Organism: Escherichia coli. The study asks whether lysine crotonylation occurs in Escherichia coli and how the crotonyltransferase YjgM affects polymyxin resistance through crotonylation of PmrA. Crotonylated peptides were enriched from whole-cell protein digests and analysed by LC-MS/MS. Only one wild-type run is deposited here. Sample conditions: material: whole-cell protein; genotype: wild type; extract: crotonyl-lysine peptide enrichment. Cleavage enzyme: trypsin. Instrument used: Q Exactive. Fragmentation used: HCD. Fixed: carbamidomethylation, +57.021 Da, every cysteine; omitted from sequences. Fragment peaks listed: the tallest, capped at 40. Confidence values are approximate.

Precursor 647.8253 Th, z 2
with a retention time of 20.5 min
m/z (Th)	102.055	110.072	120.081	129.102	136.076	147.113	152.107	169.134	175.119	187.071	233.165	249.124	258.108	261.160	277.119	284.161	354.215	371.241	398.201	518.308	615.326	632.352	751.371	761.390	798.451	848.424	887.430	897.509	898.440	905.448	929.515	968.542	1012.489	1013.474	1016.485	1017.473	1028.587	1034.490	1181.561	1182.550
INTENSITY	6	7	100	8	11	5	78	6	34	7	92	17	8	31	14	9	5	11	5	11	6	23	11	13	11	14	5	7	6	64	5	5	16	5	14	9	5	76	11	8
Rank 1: LFEGSENFK[Crotonyl]R
ID confidence: near certain, 99%
Next best: none in contention
Calculated monoisotopic mass: 1293.6354 Da; Precursor mass error: +0.5 ppm; Share of listed intensity explained: 73%; Bonds covered: 9 of 9; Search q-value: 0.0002; Stretches of unproven order: none
What each peak is:
ion	m/z
Imm-E	102.055
Imm-F	120.081
y1	175.119
internal EG	187.071
a2	233.165
internal FE-CO	249.124
b2	261.160
internal FE	277.119
y2-NH3	354.215
y2	371.241
y3	518.308
y4-NH3	615.326
y4	632.352
y5	761.390
y6	848.424
y7-H2O	887.430
y7	905.448
y8-H2O	1016.485
y8-NH3	1017.473
y8	1034.490
y9	1181.561